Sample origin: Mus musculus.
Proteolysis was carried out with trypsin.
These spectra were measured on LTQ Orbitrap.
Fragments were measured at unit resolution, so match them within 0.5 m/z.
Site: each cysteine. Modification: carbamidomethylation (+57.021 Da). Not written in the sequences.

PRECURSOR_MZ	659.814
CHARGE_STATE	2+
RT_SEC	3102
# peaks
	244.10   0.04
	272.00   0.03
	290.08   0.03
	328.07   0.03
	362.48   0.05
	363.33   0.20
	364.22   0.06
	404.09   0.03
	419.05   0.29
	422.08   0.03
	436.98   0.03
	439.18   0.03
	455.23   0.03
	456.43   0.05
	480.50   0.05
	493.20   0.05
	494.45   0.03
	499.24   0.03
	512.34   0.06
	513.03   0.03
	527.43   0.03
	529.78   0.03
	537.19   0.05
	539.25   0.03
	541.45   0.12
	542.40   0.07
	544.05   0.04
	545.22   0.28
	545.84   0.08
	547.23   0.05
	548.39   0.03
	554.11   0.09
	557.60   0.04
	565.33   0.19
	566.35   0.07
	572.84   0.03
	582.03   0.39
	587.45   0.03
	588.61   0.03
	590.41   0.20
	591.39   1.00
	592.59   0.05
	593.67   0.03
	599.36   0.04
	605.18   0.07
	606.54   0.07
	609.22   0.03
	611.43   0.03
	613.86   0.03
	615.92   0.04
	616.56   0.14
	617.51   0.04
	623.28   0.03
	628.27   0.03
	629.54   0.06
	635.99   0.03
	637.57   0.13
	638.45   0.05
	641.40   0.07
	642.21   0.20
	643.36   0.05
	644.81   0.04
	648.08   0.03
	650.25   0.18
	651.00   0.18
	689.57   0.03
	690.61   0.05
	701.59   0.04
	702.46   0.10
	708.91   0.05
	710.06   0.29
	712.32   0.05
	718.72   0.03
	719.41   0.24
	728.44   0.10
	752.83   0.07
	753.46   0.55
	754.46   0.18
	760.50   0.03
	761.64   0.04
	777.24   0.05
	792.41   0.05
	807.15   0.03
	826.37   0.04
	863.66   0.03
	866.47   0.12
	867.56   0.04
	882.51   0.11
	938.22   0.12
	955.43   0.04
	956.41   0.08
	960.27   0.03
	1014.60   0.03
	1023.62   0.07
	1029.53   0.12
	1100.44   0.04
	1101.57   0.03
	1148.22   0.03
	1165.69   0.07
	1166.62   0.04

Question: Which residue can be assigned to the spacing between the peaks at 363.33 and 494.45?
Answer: They sit 131.12 apart, and that matches methionine (M) (residue mass 131.04).

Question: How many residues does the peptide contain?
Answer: Number of residues: 10.

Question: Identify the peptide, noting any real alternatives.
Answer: {"ECFYQPMPLK[Label:13C(6)]": "99%"}

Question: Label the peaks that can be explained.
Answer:
272.00	b2-H2O+
290.08	b2+
363.33	y3+
364.22	y3+ isotope
419.05	b3-H2O+
494.45	y4+
591.39	y5+
592.59	y5+ isotope
651.00	precursor-H2O++
702.46	y6-NH3+
719.41	y6+
728.44	b5+
882.51	y7+
956.41	b7+
1029.53	y8+

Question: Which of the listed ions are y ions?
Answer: y3, y4, y5, y6, y7 and y8.